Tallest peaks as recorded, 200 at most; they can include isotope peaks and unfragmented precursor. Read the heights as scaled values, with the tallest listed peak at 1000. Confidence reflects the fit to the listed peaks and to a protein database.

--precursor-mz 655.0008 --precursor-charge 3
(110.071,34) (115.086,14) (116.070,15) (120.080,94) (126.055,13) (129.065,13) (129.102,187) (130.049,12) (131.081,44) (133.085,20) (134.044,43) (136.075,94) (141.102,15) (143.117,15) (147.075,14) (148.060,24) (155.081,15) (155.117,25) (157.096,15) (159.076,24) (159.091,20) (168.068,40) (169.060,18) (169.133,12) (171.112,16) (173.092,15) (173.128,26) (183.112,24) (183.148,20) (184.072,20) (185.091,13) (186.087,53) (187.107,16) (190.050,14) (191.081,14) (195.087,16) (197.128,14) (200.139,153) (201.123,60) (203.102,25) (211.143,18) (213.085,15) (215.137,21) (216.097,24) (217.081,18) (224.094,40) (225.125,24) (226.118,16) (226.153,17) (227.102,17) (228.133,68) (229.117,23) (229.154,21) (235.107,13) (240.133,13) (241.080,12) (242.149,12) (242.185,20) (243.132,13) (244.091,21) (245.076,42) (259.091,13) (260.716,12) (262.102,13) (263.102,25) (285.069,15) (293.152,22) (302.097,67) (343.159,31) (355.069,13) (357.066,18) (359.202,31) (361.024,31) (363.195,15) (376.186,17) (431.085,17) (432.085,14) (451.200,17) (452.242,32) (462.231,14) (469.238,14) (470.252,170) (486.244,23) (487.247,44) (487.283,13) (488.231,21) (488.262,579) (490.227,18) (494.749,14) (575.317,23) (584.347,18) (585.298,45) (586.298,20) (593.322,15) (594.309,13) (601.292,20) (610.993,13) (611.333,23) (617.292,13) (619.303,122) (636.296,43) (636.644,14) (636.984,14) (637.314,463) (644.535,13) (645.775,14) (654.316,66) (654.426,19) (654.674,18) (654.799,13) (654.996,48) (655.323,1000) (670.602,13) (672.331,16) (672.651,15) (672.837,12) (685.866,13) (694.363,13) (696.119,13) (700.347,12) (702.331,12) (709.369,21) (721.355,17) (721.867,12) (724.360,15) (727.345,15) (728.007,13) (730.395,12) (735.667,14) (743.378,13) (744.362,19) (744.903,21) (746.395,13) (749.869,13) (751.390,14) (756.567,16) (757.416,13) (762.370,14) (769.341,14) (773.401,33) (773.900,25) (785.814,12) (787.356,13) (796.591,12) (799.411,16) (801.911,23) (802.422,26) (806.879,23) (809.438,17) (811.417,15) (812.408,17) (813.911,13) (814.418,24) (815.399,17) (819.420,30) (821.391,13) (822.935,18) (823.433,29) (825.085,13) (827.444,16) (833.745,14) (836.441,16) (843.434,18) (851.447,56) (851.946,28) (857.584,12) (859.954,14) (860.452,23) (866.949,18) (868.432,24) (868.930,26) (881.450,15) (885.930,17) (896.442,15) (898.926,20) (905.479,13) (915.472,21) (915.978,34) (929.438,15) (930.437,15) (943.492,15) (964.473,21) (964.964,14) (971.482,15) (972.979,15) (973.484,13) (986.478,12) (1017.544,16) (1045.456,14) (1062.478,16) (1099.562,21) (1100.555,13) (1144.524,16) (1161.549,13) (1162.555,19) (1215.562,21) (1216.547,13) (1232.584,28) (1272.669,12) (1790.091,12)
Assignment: NLDFLKAVDTNRASVGQD (almost certain, 99%)
Modified residues: none; Precursor error: -0.0 ppm; Matched intensity: 18%; Backbone bonds with an ion: 11 of 17; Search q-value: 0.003
Peak labels: [(200.139, "a2"), (120.080, "Imm-F"), (228.133, "b2"), (302.097, "y3-NH3"), (851.447, "b16^2"), (654.996, "precursor^3"), (585.298, "b5-H2O"), (134.044, "y1"), (245.076, "y2-NH3"), (915.978, "b17^2+i"), (773.401, "b14^2"), (343.159, "b3"), (823.433, "b15^2+i"), (1232.584, "y12"), (851.946, "b16^2+i"), (868.930, "y16^2+i"), (773.900, "b14^2+i"), (814.418, "b15-NH3^2"), (868.432, "y16^2"), (801.911, "y15-H2O^2"), (1215.562, "y12-NH3"), (915.472, "b17^2"), (244.091, "y2-H2O"), (586.298, "b5-H2O+i"), (822.935, "b15^2"), (490.227, "b4"), (376.186, "int LDF"), (1144.524, "y11-NH3"), (672.331, "y13-NH3^2"), (1062.478, "y10"), (929.438, "y9-H2O"), (930.437, "y9-H2O+i"), (462.231, "a4"), (1045.456, "y10-NH3"), (694.363, "b12^2"), (1161.549, "y11"), (262.102, "y2"), (672.837, "y13-NH3^2+i")]

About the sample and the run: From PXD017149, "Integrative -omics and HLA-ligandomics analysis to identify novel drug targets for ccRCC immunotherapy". The analysed material came from Homo sapiens. Conditions of this sample: material: tumor tissue; clinical group: clear cell renal cell carcinoma; extract: HLA class II peptides (Tü39 and L243 immunoprecipitation). The spectra come from peptides that were not subjected to protease digestion. Instrument: LTQ Orbitrap; fragmentation: HCD.